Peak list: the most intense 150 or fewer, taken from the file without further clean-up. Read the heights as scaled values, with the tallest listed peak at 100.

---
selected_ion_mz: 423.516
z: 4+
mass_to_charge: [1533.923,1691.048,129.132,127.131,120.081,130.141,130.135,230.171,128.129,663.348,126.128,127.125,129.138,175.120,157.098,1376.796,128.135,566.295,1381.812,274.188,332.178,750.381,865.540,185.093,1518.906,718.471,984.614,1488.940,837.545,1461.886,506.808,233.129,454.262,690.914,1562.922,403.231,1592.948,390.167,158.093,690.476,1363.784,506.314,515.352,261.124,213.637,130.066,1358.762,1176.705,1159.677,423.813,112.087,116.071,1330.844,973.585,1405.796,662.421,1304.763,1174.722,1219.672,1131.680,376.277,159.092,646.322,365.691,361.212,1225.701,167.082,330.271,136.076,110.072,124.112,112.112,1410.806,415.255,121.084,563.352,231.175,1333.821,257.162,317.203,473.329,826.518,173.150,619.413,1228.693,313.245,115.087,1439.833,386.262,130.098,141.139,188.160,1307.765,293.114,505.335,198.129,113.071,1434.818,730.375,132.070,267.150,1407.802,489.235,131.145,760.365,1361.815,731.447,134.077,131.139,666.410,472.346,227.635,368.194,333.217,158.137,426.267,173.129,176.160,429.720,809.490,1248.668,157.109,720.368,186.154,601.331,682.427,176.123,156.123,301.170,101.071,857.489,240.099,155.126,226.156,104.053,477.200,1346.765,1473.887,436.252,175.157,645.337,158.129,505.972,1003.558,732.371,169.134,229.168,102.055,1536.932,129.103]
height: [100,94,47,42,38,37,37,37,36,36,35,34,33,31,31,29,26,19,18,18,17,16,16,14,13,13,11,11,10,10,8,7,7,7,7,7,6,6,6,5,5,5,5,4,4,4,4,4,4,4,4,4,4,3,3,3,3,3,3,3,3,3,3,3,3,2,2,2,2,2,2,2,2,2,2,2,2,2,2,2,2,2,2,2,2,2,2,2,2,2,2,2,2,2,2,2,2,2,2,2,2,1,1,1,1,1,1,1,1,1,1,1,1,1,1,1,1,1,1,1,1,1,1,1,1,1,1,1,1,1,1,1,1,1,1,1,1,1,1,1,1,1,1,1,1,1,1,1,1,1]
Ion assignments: y1 175.120 | y4 826.518 | y5 973.585 | y6 1330.844 | b1 361.212 | b2 718.471 | b3 865.540 | b4++ 506.808 | b5 1159.677 | b6+++ 506.314 | y1-H2O 157.109 | y1-NH3 158.093 | y2-NH3 515.352 | y3-NH3 662.421 | y4-NH3 809.490 | a1 333.217 | a2 690.476 | a3 837.545 | a5 1131.680 | precursor 1691.048 | imm. M 104.053 | imm. R-NH3 112.087 | imm. F 120.081 | cleaved tag 230.171 | reporter 126.128 | reporter 127.125 | reporter 127.131 | reporter 128.129 | reporter 128.135 | reporter 129.132 | reporter 129.138 | reporter 130.135 | reporter 130.141 | reporter 131.139 | reporter 131.145 | imm. F M+1 121.084 | y1 M+1 176.123 | cleaved tag M+1 231.175
Hits:
1. (+229.16)-MK(+229.16)FFFK(+229.16)R [confident]
Modifications: a TMT 6/10/11-plex tag on the N-terminus, a TMT 6/10/11-plex tag on K2 and a TMT 6/10/11-plex tag on K6; Elemental formula: C74[13C]12H134N15[15N]3O14S; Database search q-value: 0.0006; Protein match: Protein RRP5 homolog (PDCD11, Q14690); Position in protein: 1831-1837; Measured neutral mass: 1690.035 Da; Residues the ladder does not order: none

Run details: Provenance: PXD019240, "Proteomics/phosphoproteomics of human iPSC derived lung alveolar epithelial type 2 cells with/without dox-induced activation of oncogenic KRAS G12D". Sample species: Homo sapiens. Conditions of this sample: strain: iPSC line with NKX2-1 GFP and SFTPC tdTomato reporters; material: iPSC-derived alveolar epithelial type 2 cells; genotype: doxycycline-inducible KRAS G12D in AAVS1; extract: whole proteome; tmt mix: doxycycline vs vehicle. The sample was digested using trypsin. What were the spectra measured on? Q Exactive HF-X. Fragment peaks have been charge-reduced to 1+ wherever their charge could be determined.